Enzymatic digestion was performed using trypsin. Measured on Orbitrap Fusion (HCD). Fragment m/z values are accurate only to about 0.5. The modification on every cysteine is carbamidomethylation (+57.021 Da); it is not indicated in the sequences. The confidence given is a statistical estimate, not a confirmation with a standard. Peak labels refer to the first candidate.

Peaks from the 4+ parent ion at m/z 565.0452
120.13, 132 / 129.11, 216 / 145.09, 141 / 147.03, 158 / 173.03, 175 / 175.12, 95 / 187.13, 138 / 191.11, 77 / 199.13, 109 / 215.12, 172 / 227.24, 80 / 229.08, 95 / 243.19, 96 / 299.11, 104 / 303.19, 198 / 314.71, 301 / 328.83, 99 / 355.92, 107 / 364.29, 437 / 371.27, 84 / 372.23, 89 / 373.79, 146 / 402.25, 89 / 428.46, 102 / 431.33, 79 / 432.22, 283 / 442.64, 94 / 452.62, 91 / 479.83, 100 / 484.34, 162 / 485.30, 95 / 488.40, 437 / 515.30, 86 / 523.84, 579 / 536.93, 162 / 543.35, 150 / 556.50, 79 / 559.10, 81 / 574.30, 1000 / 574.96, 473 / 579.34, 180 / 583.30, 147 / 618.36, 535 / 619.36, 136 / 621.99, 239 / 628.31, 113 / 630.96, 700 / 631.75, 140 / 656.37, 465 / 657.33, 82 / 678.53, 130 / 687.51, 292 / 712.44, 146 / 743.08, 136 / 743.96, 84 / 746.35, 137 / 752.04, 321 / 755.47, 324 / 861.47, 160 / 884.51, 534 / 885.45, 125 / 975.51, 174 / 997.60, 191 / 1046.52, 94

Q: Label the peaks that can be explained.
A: y1 +R (175.12), y3 +AG (303.19), y4 +E (432.22), y5 +W (618.36), y6 +K (746.35), y6^2 (373.79), y7 +D (861.47), y7^2 (431.33), y8 +N (975.51), y8^2 (488.40), y9 +A (1046.52), y9^2 (523.84), y10^2 +T (574.30), y11^2 +L (630.96), y12^2 +L (687.51), y13^2 +E (752.04), b2 +GD (173.03), b5 +VRD (543.35), b6 +L (656.37), b6^2 (328.83), b7 +V (755.47), b8 +E (884.51), b9 +L (997.60), y11-H2O^2 (621.99), y12-H2O^2 (678.53), y13-H2O^2 (743.08), a2 (145.09), a5 (515.30), y5 13C (619.36), b6 13C (657.33), b8 13C (885.45)

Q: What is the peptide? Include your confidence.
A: GDVRDLVELLTANDKWEAGR
Chance of being right: 99%

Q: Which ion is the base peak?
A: m/z 574.30 = y10^2; the last 10 residues (TANDKWEAGR), charge 2+.

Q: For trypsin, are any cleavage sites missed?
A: 2 (after R4 and K15).